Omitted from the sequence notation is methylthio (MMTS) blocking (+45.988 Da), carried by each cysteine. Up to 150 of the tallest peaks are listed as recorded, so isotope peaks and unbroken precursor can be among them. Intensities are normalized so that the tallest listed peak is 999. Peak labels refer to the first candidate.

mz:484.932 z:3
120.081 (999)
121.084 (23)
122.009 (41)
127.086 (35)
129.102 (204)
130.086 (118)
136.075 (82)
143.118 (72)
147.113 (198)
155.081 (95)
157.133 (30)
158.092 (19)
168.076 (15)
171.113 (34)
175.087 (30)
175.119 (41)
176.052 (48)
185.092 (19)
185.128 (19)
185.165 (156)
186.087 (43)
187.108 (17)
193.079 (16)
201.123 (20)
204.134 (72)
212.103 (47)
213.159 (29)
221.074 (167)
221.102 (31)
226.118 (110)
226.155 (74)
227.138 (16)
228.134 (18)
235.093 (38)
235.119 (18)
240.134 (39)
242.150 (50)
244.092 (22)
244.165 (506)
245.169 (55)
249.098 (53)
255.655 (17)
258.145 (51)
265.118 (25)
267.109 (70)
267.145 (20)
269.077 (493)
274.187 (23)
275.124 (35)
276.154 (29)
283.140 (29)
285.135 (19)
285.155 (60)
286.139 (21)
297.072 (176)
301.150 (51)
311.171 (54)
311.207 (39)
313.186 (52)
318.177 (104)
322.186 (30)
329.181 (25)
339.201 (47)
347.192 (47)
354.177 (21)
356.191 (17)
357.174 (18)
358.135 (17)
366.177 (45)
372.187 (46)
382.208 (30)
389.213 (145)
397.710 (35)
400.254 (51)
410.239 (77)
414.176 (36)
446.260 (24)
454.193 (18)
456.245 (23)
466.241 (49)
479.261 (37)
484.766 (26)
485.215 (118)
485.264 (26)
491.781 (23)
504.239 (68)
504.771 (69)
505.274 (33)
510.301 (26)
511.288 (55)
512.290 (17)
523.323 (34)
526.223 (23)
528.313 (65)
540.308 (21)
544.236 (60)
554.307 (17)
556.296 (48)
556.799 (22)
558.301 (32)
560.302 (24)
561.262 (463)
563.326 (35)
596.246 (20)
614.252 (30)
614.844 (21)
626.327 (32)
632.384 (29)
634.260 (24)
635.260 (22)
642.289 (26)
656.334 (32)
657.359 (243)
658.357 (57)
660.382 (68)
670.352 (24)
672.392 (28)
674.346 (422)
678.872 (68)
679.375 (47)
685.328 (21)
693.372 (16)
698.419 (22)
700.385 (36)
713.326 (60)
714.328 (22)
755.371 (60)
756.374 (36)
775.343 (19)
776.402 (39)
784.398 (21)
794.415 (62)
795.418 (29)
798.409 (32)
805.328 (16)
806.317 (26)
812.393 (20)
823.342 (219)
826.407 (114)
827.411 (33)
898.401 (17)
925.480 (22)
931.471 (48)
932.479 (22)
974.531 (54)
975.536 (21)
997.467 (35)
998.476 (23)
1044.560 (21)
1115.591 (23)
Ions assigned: imm(F) (120.081) | imm(F) isotope (121.084) | y1-H2O (129.102) | y1-NH3 (130.086) | y1 (147.113) | a2 (185.165) | b2 (213.159) | y2-H2O (226.155) | y2-NH3 (227.138) | b4++ (240.134) | y2 (244.165) | y2 isotope (245.169) | internal-VQG (285.155) | internal-AVQG (356.191) | internal-VEH (366.177) | internal-QGVP (382.208) | y4 (400.254) | internal-EHF (414.176) | b4 (479.261) | internal-HFEA (485.215) | y5-NH3 (511.288) | y5-NH3 isotope (512.290) | y5 (528.313) | y10++ (556.296) | y10++ isotope (556.799) | b5 (626.327) | y12++ (670.352) | y7 (698.419) | b6 (755.371) | b6 isotope (756.374) | a7 (798.409) | b7 (826.407) | b7 isotope (827.411) | b8 (925.480) | y9 (974.531) | y9 isotope (975.536)
Possible peptides: {"LVEHFEAVQGVPK": "confident"}
Modifications: none | Monoisotopic mass: 1451.7773 Da | Bonds covered: 11 of 12 | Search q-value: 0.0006 | Measured neutral mass: 1451.774 Da | Residues the ladder does not order: G10-V11

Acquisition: Organism: Marchantia polymorpha. Digested with trypsin. Spectra from Orbitrap Exploris 480, fragmentation method HCD.